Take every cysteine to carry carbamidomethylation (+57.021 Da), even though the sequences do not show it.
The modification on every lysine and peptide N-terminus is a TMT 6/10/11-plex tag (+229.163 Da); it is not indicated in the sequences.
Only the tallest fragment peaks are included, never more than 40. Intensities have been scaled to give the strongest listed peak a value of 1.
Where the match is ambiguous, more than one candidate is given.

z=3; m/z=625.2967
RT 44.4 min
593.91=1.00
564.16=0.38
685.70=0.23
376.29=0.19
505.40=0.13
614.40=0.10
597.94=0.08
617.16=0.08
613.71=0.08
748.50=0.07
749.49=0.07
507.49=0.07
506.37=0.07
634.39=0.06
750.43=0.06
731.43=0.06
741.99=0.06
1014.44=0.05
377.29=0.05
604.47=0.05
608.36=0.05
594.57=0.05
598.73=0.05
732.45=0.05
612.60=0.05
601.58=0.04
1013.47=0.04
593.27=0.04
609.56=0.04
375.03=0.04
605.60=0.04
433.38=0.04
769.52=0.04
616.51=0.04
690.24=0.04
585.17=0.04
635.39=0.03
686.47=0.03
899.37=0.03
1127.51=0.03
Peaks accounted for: y1 (376.29), y2 (505.40), y3 (634.39), y4 (748.50), b5 (899.37), b6 (1013.47), b7++ (564.16), b9++ (685.70), y3-H2O (616.51), y4-NH3 (731.43)
Putative peptide: M(ox)M(ox)EDMNLNEEK
ID confidence: 0.60
Runners-up: M(ox)MEDM(ox)NLNEEK 0.30; MM(ox)EDM(ox)NLNEEK 0.05

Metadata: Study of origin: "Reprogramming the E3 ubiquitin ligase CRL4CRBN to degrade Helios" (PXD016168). organism=Homo sapiens. Proteolysis was carried out with trypsin. How were the spectra acquired? On Orbitrap Fusion Lumos, using CID. The fragment scans are low resolution (about ±0.5 m/z).